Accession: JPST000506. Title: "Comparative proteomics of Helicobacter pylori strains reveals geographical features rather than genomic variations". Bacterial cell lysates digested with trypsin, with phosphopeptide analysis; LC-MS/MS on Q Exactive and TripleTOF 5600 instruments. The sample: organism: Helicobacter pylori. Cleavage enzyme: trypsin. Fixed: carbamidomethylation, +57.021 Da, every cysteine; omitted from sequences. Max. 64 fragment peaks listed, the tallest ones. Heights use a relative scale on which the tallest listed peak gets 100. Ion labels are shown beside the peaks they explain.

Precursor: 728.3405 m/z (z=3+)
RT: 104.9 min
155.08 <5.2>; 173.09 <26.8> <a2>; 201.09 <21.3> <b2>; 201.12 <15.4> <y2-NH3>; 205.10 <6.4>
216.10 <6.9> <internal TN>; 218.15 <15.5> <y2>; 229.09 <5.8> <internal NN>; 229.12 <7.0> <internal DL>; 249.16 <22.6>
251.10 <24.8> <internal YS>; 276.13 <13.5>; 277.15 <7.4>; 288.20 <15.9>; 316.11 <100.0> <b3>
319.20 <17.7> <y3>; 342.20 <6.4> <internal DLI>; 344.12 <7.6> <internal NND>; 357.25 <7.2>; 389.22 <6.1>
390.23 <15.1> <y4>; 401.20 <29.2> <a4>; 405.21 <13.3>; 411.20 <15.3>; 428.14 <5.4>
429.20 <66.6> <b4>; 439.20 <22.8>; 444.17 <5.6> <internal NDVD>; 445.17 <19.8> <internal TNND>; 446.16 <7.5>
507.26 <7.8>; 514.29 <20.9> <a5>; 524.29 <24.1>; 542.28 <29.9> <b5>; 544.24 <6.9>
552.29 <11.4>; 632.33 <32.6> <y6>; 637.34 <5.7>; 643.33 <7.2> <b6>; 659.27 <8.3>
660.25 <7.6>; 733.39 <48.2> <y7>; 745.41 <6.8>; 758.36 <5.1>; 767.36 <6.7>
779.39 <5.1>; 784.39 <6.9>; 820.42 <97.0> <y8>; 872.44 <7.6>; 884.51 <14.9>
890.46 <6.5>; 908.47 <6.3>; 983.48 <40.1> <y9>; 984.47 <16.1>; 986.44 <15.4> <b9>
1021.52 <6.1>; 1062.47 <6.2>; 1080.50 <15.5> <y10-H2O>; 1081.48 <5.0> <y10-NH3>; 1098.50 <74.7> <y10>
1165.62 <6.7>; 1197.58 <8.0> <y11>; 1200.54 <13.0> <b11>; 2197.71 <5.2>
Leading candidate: AEDLITNNDVDYSTNQATAK
Estimated confidence: firm
Modifications: none
Calculated mass: 2182.0026 Da
Bonds covered: 14 of 19
Source protein: LPP20 lipoprotein (lpp20, P0A0V0)
Residues: 69-88
Neutral mass: 2182.000 Da
Residues the ladder does not order: A1-E2, N7-D9, N15-Q16, A19-K20